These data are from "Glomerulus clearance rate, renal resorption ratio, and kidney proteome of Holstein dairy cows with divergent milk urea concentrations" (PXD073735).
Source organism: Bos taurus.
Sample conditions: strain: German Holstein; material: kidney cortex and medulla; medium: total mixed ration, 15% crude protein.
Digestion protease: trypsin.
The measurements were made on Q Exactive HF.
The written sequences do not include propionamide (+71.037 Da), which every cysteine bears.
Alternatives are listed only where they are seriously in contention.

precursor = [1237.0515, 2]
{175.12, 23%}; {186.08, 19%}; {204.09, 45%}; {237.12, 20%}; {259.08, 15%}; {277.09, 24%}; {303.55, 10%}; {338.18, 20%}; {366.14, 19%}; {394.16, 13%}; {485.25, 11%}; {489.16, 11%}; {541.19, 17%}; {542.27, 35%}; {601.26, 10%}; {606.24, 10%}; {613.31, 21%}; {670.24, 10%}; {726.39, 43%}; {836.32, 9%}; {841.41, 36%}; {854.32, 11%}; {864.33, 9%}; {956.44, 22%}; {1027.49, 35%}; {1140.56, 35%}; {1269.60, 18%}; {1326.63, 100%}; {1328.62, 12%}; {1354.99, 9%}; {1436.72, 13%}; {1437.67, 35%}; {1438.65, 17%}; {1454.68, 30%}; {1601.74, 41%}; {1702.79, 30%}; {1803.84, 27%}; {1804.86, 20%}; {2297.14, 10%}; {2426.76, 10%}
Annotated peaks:
  175.12 y1 +R
  338.18 y2 +Y
  485.25 y3 +F
  542.27 y4 +G
  613.31 y5 +A
  726.39 y6 +L
  841.41 y7 +D
  956.44 y8 +D
  1027.49 y9 +A
  1140.56 y10 +L
  1269.60 y11 +E
  1326.63 y12 +G
  1454.68 y13 +Q
  1601.74 y14 +F
  1702.79 y15 +T
  1803.84 y16 +T
  394.16 b3 +TYE
  541.19 b4 +M[Oxidation]
  670.24 b5 +E
  1437.67 y13-NH3
  606.24 b5-CH4SO
  854.32 b7-H2O
  237.12 a2
  259.08 internal-EM[Oxidation]-H2O
  277.09 internal-EM[Oxidation]
Possible identities:
1. TYEM[Oxidation]ETTFQGELADDLAGFYR [99%]
PTMs: oxidation on M4 | Chemical formula: C109H157N25O39S | Calculated monoisotopic mass: 2472.0791 Da | Explained intensity: 75% | Source protein: Aminopeptidase N (ANPEP, P79098) | Position in protein: 172-192 | Taxon: Bos taurus | Neutral mass: 2472.088 Da | Order taken from the database: T1-E3